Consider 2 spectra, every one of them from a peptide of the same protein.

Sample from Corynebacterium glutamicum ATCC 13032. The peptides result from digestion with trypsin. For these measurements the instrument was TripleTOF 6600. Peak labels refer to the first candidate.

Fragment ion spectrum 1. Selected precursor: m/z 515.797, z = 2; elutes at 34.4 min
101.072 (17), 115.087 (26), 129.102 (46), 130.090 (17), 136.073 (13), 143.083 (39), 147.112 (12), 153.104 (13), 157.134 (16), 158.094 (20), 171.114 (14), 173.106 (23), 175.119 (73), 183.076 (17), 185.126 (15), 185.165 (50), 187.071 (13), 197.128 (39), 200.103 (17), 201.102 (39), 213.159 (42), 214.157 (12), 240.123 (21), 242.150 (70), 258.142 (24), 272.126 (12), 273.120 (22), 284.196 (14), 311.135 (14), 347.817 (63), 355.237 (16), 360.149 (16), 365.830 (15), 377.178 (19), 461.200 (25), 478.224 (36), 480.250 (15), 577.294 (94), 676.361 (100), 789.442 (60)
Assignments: 175.119 [y1 +R], 377.178 [y3 +SD], 478.224 [y4 +T], 577.294 [y5 +V], 676.361 [y6 +V], 789.442 [y7 +L], 143.083 [b2 +AA], 242.150 [b3 +V], 355.237 [b4 +L], 158.094 [y1-17], 273.120 [y2-17], 360.149 [y3-17], 461.200 [y4-17], 115.087 [a2], 214.157 [a3], 171.114 [AV internal], 185.165 [VL-28 internal], 213.159 [VL internal], 284.196 [AVL internal]
Top candidate: AAVLVVTSDR 99%

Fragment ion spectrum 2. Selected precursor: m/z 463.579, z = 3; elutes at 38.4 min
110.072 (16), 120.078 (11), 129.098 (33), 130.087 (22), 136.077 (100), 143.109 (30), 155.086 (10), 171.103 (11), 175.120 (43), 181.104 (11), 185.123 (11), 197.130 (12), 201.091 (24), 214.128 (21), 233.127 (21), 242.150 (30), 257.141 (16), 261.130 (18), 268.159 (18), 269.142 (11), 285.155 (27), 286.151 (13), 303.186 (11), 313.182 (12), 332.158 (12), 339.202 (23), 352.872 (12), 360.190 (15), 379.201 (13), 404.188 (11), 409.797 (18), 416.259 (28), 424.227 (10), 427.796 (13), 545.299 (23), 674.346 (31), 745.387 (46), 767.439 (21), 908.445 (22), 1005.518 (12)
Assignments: 175.120 [y1 +R], 416.259 [y3 +IQ], 545.299 [y4 +E], 674.346 [y5 +E], 745.387 [y6 +A], 908.445 [y7 +Y], 1005.518 [y8 +P], 242.150 [b3 +VAA], 313.182 [b4 +A], 286.151 [y2-17], 285.155 [AAAA internal], 332.158 [APY internal], 136.077 [imm(Y)]
Top candidate: VAAAAPYAEEIQR 99%

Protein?
ATP synthase gamma chain (atpG, Q79VG6).

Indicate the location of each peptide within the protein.
VAAAAPYAEEIQR (39-51), AAVLVVTSDR (76-85).

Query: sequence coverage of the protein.
Covered residues: 23/325 (7%).